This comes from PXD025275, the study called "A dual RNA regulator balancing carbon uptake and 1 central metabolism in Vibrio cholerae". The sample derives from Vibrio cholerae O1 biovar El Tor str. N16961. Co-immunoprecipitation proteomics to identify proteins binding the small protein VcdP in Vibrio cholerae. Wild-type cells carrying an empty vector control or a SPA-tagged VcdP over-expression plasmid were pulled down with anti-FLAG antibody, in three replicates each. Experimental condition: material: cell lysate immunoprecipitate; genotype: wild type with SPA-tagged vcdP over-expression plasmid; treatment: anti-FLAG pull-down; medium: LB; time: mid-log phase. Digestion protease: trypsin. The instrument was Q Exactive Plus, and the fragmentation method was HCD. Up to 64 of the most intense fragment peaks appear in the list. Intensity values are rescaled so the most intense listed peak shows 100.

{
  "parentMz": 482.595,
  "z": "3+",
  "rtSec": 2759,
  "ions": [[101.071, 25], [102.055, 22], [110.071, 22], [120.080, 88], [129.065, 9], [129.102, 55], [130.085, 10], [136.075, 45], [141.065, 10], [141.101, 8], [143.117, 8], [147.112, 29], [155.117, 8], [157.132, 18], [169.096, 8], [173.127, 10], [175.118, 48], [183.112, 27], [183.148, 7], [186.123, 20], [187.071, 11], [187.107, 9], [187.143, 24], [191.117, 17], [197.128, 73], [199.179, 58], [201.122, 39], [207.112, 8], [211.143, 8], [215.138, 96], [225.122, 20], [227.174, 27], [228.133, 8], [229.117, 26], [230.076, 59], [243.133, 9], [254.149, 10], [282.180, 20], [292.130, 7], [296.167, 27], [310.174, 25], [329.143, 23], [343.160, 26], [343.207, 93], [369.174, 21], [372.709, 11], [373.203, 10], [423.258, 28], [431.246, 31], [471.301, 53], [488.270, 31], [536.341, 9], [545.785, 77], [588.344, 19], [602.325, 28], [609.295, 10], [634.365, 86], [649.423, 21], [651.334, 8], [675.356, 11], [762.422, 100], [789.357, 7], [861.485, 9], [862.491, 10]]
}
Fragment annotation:
175.12: y1 +R
343.21: y3 +PA
471.30: y4 +K
634.37: y5 +Y
762.42: y6 +Q
861.49: y7 +V
431.25: y7(2+)
488.27: y8(2+) +N
545.79: y9(2+) +D
602.33: y10(2+) +L
243.13: b2 +EL
373.20: y6-NH3(2+)
225.12: b2-H2O
102.06: a1
215.14: a2
141.10: int. PA-CO
169.10: int. PA
199.18: int. LL-CO
201.12: int. LD-CO
227.17: int. LL
228.13: int. VQ
229.12: int. LD
230.08: int. DN
292.13: int. QY
329.14: int. DNV
343.16: int. LDN
101.07: Imm-Q
136.08: Imm-Y
862.49: y7+i
Possible identities:
#1 ELLDNVQYKPAR, probability 99%
Calculated monoisotopic mass: 1444.7674 Da | Share of listed intensity explained: 61% | Source protein: DNA polymerase III subunit gamma/tau (dnaX, Q9KT51) | Species: Vibrio cholerae | Neutral mass: 1444.763 Da | Order not fixed by the main ion series: E1-L2, P10-A11